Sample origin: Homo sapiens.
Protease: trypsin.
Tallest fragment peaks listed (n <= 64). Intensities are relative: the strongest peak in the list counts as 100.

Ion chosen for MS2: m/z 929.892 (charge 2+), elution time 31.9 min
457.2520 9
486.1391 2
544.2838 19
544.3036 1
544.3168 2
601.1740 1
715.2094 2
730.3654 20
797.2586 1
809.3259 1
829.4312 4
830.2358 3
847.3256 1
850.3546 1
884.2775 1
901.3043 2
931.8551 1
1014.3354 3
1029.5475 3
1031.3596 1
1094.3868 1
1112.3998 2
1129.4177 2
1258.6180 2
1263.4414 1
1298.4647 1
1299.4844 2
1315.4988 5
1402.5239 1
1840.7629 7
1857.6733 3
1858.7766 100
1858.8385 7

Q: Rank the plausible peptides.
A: NQY[Phospho]DNDVTVWSPQGR 0.99

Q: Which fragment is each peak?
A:
ion	m/z
prec	1858.7766
y6	730.3654
y5	544.2838
y4	457.2520
b10	1315.4988
y7	829.4312
y9	1029.5475
b6	830.2358
b9-NH3	1112.3998
b3	486.1391
b9	1129.4177
y11	1258.6180
b5	715.2094
b11	1402.5239
b10-NH3	1298.4647

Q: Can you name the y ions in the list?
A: y4, y5, y6, y7, y9 and y11.

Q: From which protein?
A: Proteasome subunit alpha type-1 (PSMA1, P25786), residues 4 to 18.